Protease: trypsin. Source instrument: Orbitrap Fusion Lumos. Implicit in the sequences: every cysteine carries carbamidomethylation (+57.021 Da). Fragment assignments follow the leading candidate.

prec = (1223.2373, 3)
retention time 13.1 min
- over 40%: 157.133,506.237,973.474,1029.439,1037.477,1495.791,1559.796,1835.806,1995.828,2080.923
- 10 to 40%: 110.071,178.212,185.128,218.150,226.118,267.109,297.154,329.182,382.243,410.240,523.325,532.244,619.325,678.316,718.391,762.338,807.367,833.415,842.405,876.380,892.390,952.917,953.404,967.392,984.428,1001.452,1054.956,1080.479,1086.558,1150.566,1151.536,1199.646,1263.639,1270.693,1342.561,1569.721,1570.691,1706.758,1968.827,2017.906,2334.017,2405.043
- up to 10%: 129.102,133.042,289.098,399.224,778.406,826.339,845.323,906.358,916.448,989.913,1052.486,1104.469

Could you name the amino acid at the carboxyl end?
Lysine, symbol K.

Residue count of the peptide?
The peptide is 32 residues long.

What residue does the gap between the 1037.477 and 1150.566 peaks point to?
The gap amounts to 113.089; the matching residue is leucine or isoleucine (L/I) at residue mass 113.084.

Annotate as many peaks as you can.
218.150 y2+, 506.237 y4+, 619.325 y5+, 718.391 y6+, 833.415 y7+, 1037.477 y9+, 1150.566 y10+, 1263.639 y11+, 1559.796 y14+, 185.128 b2+, 399.224 b4+, 892.390 b8+, 1029.439 b9+, 1342.561 b12+, 1569.721 b14+, 1706.758 b15+, 1835.806 b16+, 1995.828 b17+, 1054.956 b18++, 2334.017 b20+, 2405.043 b21+, 129.102 y1-H2O+, 329.182 y3-NH3+, 916.448 y8-CH4SO+, 973.474 y9-CH4SO+, 1086.558 y10-CH4SO+, 1199.646 y11-CH4SO+, 1495.791 y14-CH4SO+, 989.913 b17-NH3++, 157.133 a2+, 1001.452 a9+, 226.118 int(PQ), 267.109 int(EH), 289.098 int(CQ), 297.154 int(PQA), 410.240 int(IPQA), 523.325 int(PQAIL), 678.316 int(PSEVQH), 110.071 imm. H, 133.042 imm. C(cam)

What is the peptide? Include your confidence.
AIVDCGFEHPSEVQHECIPQAILGM[Oxidation]DVLCQAK
ID confidence: near certain